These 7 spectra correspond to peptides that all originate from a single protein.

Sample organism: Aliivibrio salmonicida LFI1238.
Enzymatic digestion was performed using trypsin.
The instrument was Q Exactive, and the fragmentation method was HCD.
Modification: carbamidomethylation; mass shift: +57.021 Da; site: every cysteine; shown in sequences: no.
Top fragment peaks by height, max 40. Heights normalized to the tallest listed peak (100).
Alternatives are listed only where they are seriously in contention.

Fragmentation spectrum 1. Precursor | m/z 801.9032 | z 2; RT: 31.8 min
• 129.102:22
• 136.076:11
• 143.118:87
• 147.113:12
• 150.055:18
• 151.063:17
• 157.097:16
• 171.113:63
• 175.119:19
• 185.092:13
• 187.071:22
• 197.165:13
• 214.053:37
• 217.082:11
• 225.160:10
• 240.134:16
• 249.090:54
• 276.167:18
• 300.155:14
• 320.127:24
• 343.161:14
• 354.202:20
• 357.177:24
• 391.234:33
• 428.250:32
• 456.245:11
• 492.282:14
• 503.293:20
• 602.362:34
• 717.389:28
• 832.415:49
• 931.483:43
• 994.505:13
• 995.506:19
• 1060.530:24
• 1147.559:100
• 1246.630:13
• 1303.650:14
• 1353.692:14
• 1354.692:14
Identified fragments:
GV-CO internal: 129.102
a2+: 143.118
GV internal: 157.097
b2+: 171.113
y1+: 175.119
EG internal: 187.071
SE internal: 217.082
y2+: 276.167
b3+: 300.155
b4+: 357.177
a5+: 428.250
b5+: 456.245
y4+: 503.293
y5+: 602.362
y6+: 717.389
y7+: 832.415
y8+: 931.483
y9+: 1060.530
y10+: 1147.559
y11+: 1246.630
y12+: 1303.650
Possible peptides:
* GIEGVSEVDDVNITR (confidence 0.99)
Apparently also in the isolation window: TM(ox)ASTVSACLATPFK, 2+, precursor 800.89. Ions: y1+ 147.113, b2+ 249.090, b3+ 320.127, y3+ 391.234, y4+ 492.282, y9+ 994.505

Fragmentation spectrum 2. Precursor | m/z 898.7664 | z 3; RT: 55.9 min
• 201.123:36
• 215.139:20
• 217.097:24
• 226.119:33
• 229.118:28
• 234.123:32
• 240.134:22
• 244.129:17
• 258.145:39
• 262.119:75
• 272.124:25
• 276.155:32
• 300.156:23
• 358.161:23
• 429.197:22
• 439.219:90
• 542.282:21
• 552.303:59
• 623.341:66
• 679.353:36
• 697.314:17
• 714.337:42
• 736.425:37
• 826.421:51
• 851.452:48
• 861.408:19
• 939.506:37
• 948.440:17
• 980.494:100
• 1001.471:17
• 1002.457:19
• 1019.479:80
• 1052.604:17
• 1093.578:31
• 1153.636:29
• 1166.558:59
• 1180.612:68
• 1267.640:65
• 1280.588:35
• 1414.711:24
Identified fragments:
SI internal: 201.123
b2-H2O+: 226.119
DI internal: 229.118
NF-CO internal: 234.123
b2+: 244.129
y2-H2O+: 258.145
NF internal: 262.119
y2+: 276.155
DIA internal: 300.156
DIE internal: 358.161
EDIA internal: 429.197
y3+: 439.219
y4+: 552.303
y5+: 623.341
b6-NH3+: 697.314
b6+: 714.337
y6+: 736.425
y7+: 851.452
b7+: 861.408
b8+: 948.440
y8+: 980.494
b9-H2O+: 1001.471
b9-NH3+: 1002.457
b9+: 1019.479
y9+: 1093.578
b10+: 1166.558
y10+: 1180.612
y11+: 1267.640
b11+: 1280.588
y12+: 1414.711
Possible peptides:
* KDIENNFSAFNFSSIEDIALYEK (confidence 0.99)

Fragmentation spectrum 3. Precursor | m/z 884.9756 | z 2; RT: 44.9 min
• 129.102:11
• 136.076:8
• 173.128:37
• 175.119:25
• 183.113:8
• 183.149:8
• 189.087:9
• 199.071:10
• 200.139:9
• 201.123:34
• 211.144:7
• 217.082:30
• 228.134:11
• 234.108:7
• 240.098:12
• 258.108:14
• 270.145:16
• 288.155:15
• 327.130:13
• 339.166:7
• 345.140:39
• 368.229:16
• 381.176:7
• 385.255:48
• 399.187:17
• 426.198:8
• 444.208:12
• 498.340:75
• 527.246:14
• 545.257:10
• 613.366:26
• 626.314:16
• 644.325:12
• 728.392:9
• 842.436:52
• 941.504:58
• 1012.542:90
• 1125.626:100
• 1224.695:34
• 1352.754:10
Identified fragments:
a2+: 173.128
y1+: 175.119
b2-H2O+: 183.113
LP-CO internal: 183.149
SE-CO internal: 189.087
SE-H2O internal: 199.071
QV-CO internal: 200.139
b2+: 201.123
LP internal: 211.144
SE internal: 217.082
QV internal: 228.134
EQ-H2O internal: 240.098
EQ internal: 258.108
b3-H2O+: 270.145
b3+: 288.155
SEQ-H2O internal: 327.130
SEQ internal: 345.140
y3-NH3+: 368.229
y3+: 385.255
b4-H2O+: 399.187
SEQV internal: 444.208
y4+: 498.340
b5-H2O+: 527.246
b5+: 545.257
y5+: 613.366
b6-H2O+: 626.314
b6+: 644.325
y6+: 728.392
y7+: 842.436
y8+: 941.504
y9+: 1012.542
y10+: 1125.626
y11+: 1224.695
y12+: 1352.754
Possible peptides:
* SLSEQVLAVNDDLPIR (confidence 0.99)

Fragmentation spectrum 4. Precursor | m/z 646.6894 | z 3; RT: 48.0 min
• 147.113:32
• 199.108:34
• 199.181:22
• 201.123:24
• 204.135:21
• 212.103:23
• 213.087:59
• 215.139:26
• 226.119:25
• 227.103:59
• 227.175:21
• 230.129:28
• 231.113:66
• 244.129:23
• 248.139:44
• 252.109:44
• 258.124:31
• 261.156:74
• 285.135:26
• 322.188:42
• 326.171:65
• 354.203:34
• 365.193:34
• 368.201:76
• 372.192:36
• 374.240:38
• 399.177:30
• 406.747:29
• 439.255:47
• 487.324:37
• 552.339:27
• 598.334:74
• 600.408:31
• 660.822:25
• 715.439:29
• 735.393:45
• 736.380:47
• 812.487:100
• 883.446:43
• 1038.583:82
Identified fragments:
y1+: 147.113
PE-CO internal: 199.108
LL-CO internal: 199.181
PD internal: 213.087
PE internal: 227.103
LL internal: 227.175
y2-NH3+: 244.129
a2+: 248.139
NH internal: 252.109
b2-H2O+: 258.124
y2+: 261.156
HF internal: 285.135
PDI internal: 326.171
LNH internal: 365.193
b6-H2O++: 368.201
b3-NH3+: 372.192
y3+: 374.240
NHF internal: 399.177
y7++: 406.747
PDIL internal: 439.255
y4+: 487.324
PDILL internal: 552.339
b5-H2O+: 598.334
y5+: 600.408
b11-H2O++: 660.822
y6+: 715.439
b6-H2O+: 735.393
b6-NH3+: 736.380
y7+: 812.487
b7-NH3+: 883.446
y9+: 1038.583
Possible peptides:
* QFLLNHFPEPDILLNK (confidence 0.99)

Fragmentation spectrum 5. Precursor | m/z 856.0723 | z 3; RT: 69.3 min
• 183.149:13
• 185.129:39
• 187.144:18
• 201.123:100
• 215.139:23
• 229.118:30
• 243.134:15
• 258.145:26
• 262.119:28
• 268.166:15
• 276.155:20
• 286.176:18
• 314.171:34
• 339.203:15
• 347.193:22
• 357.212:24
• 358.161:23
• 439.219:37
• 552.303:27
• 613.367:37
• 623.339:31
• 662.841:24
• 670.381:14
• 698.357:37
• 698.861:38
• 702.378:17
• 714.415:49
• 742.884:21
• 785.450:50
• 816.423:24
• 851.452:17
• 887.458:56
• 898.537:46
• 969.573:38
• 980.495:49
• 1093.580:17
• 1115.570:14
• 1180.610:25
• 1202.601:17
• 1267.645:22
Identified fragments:
a2+: 201.123
b2+: 229.118
y2-H2O+: 258.145
y2+: 276.155
b3+: 358.161
y3+: 439.219
y4+: 552.303
y5+: 623.339
y7+: 851.452
y8+: 980.495
y9+: 1093.580
y10+: 1180.610
y11+: 1267.645
Possible peptides:
* DIENNFSAFNFSSIEDIALYEK (confidence 0.99)

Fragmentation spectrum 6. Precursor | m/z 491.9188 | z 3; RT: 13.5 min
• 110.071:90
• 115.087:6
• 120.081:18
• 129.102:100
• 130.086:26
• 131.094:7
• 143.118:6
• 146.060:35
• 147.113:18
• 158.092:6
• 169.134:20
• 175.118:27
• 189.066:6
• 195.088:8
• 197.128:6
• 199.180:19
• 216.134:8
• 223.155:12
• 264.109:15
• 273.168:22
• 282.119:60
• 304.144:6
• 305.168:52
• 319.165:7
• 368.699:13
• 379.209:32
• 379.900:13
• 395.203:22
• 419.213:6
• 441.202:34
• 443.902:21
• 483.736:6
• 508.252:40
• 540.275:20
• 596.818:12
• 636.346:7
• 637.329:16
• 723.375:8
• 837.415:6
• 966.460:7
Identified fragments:
H immonium: 110.071
F immonium: 120.081
y1-NH3+: 158.092
y1+: 175.118
GH internal: 195.088
SK internal: 216.134
b3-H2O+: 264.109
b3+: 282.119
b6++: 319.165
y3+: 379.209
b4+: 395.203
y7++: 419.213
y11+++: 443.902
y8++: 483.736
y4+: 508.252
y9++: 540.275
y10++: 596.818
y5+: 636.346
b6+: 637.329
y6+: 723.375
y7+: 837.415
y8+: 966.460
Possible peptides:
* SGHIIENSKEGFR (confidence 0.99)

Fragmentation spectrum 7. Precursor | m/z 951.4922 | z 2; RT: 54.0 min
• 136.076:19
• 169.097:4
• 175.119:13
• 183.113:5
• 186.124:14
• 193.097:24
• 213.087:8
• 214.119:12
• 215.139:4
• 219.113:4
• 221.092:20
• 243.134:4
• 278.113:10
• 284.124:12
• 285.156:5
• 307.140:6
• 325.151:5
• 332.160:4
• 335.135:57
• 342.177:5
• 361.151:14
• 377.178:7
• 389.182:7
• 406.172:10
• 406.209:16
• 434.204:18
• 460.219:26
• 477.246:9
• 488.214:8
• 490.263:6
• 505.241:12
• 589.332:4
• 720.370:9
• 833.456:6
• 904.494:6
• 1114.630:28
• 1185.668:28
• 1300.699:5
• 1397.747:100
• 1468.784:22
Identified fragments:
Y immonium: 136.076
AP internal: 169.097
y1+: 175.119
NV-CO internal: 186.124
a2+: 193.097
PD internal: 213.087
NV internal: 214.119
b2+: 221.092
YN internal: 278.113
APD internal: 284.124
NVA internal: 285.156
a3+: 307.140
b3+: 335.135
y3+: 377.178
a4+: 406.209
b4+: 434.204
a5+: 477.246
b5-NH3+: 488.214
y4+: 490.263
b5+: 505.241
y5+: 589.332
y6+: 720.370
y7+: 833.456
y8+: 904.494
y10+: 1114.630
y11+: 1185.668
y12+: 1300.699
y13+: 1397.747
y14+: 1468.784
Possible peptides:
* GYNVAPDAPLAIMVISDR (confidence 0.99)

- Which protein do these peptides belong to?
  Phosphoribosylaminoimidazole-succinocarboxamide synthase (purC, B6EMJ7).

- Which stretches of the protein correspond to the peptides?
  SLSEQVLAVNDDLPIR (2-17), GYNVAPDAPLAIMVISDR (46-63), GIEGVSEVDDVNITR (180-194), KDIENNFSAFNFSSIEDIALYEK (195-217), DIENNFSAFNFSSIEDIALYEK (196-217), SGHIIENSKEGFR (278-290), QFLLNHFPEPDILLNK (291-306).

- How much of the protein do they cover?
  Residue count: 101 covered of 367 total (28%).